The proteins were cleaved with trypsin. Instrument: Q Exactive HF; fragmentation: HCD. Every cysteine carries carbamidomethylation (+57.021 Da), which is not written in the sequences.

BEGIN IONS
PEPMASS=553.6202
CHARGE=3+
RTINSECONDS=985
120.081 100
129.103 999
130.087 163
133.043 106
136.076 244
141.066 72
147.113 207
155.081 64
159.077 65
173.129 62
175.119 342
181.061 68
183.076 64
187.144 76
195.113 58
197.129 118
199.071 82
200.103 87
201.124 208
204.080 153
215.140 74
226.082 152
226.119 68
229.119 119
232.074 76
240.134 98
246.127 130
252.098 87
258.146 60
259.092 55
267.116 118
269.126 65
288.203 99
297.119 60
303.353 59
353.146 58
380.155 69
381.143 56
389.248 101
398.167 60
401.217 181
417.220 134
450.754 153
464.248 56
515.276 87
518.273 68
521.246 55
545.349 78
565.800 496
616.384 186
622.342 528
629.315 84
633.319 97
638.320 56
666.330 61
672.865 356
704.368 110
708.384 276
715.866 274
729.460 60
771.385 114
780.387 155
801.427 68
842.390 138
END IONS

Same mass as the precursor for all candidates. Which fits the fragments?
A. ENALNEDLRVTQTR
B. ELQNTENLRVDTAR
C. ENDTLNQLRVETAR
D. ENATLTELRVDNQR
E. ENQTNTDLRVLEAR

Answer: D (ENATLTELRVDNQR). The number of matched b and y ions is 3 for A, 1 for B, 2 for C, 8 for D and 2 for E.

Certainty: 0.99
Peak identities: y10(2+) = 622.342, y9(2+) = 565.800, y11(2+) = 672.865, y1 = 175.119, y12(2+) = 708.384, y7(2+) = 450.754, b2-18 = 226.082, y3 = 417.220, y8(2+) = 515.276, b3-18 = 297.119, b4-18 = 398.167